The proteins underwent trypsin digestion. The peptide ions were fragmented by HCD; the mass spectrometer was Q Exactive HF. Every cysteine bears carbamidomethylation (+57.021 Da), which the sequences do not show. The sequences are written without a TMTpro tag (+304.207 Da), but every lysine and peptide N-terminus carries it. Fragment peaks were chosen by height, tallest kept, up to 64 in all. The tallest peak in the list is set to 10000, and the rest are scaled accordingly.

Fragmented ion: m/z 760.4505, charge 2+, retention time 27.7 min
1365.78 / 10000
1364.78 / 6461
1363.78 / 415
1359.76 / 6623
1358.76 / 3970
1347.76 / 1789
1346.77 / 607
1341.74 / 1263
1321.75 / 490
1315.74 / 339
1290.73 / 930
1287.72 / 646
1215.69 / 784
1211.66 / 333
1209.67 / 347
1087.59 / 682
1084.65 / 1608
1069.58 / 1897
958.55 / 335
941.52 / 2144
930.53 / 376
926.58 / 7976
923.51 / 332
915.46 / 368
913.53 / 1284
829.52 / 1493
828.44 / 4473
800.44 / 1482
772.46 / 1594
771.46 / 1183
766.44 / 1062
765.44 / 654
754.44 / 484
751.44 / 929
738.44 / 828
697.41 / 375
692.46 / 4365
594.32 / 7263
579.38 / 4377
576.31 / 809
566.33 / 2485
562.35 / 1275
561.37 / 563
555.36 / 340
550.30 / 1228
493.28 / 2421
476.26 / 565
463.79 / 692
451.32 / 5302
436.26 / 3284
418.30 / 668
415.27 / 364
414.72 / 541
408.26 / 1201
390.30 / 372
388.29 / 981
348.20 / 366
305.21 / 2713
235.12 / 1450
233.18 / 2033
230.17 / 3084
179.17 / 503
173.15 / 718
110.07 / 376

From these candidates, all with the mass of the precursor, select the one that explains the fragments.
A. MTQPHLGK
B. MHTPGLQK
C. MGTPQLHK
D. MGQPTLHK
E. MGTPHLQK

E (MGTPHLQK). Matching the b and y ions to the spectrum gives 4 for A, 9 for B, 10 for C, 5 for D and 15 for E.

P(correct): 0.99
Annotated peaks:
m/z 451.32: y1
m/z 579.38: y2
m/z 692.46: y3
m/z 829.52: y4
m/z 415.27: y4++
m/z 926.58: y5
m/z 463.79: y5++
m/z 1084.65: y7
m/z 436.26: b1
m/z 493.28: b2
m/z 594.32: b3
m/z 828.44: b5
m/z 414.72: b5++
m/z 941.52: b6
m/z 1069.58: b7
m/z 561.37: y2-H2O
m/z 562.35: y2-NH3
m/z 576.31: b3-H2O
m/z 923.51: b6-H2O
m/z 408.26: a1
m/z 566.33: a3
m/z 800.44: a5
m/z 913.53: a6
m/z 751.44: p-H2O++
m/z 235.12: int(PH)
m/z 348.20: int(PHL)
m/z 476.26: int(PHLQ)
m/z 110.07: imm(H)
m/z 305.21: cleaved tag